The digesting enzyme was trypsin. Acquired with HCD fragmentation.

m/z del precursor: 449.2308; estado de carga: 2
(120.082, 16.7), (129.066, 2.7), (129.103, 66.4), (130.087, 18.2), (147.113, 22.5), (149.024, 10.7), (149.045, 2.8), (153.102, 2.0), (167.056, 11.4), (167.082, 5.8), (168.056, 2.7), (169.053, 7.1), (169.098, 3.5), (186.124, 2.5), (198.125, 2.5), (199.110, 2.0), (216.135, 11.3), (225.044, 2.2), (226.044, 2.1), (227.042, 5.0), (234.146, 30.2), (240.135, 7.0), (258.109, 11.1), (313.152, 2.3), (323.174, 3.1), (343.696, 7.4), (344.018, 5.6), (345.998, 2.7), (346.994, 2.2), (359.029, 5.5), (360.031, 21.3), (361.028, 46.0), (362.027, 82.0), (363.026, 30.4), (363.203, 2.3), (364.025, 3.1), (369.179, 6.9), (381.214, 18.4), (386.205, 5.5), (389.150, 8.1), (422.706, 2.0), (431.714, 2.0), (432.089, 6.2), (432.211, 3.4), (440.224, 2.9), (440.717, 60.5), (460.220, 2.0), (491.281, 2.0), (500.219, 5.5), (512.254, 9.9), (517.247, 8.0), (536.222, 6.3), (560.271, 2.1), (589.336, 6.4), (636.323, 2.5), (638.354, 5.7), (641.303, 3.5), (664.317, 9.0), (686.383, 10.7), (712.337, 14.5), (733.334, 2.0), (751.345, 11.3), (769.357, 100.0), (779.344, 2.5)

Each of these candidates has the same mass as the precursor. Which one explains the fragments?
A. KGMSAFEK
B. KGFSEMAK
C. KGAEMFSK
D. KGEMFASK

C. The number of matched b and y ions is 5 for A, 5 for B, 12 for C and 7 for D.

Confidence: high
Explained peaks: 769.357 y7, 129.103 y1-H2O, 440.717 p-NH3++, 234.146 y2, 147.113 y1, 381.214 y3, 130.087 y1-NH3, 120.082 F immonium, 712.337 y6, 216.135 y2-H2O, 751.345 b7, 258.109 GAE internal, 512.254 y4, 664.317 b6, 389.150 GAEM internal, 517.247 b5, 240.135 b3-NH3, 369.179 b4-NH3, 500.219 b5-NH3, 386.205 b4, 641.303 y5, 169.098 b2-NH3, 440.224 p-H2O++, 129.066 GA internal, 636.323 a6, 186.124 b2, 363.203 y3-H2O, 733.334 b7-H2O